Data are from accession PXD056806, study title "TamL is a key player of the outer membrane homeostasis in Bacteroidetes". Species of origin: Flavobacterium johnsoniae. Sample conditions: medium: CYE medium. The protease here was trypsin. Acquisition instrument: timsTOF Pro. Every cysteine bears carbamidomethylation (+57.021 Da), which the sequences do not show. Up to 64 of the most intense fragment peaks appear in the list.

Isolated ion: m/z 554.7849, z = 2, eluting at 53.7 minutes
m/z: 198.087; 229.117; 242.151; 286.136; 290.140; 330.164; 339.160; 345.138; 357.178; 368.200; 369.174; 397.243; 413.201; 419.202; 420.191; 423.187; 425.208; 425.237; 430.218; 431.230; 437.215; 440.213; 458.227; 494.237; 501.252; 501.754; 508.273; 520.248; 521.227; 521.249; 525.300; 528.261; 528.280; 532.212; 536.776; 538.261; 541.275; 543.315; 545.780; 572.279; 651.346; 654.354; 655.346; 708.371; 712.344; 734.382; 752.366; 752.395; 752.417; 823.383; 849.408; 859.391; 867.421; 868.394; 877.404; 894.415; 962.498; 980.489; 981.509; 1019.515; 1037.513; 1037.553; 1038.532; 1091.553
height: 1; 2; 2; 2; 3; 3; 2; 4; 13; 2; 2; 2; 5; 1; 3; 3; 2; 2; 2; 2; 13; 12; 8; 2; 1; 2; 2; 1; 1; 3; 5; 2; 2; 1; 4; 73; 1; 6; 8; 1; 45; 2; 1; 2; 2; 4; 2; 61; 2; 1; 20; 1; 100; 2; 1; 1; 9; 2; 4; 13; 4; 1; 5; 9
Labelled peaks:
| m/z | ion |
|---|---|
| 437.22 | y3 +FDR |
| 538.26 | y4 +T |
| 651.35 | y5 +I |
| 752.40 | y6 +T |
| 867.42 | y7 +D |
| 242.15 | b3 +AGI |
| 357.18 | b4 +D |
| 458.23 | b5 +T |
| 419.20 | y3-H2O |
| 420.19 | y3-NH3 |
| 520.25 | y4-H2O |
| 734.38 | y6-H2O |
| 849.41 | y7-H2O |
| 425.21 | y7-H2O^2 |
| 962.50 | y8-H2O |
| 1019.52 | y9-H2O |
| 440.21 | b5-H2O |
| 654.35 | b7-H2O |
| 545.78 | precursor-H2O^2 |
| 229.12 | internal-ID |
| 330.16 | internal-IDT |
Peptide call: AGIDTITFDR
Match probability: 0.99
Other possibilities: nothing close
Modifications: none | Elemental formula: C48H77N13O17 | Precursor mass error: -0.7 ppm | Explained intensity: 79% | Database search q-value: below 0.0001 | Protein match: Large ribosomal subunit protein uL18 (rplR, A0A1J7CP06) | Location: 84-93 | Measured neutral mass: 1107.555 Da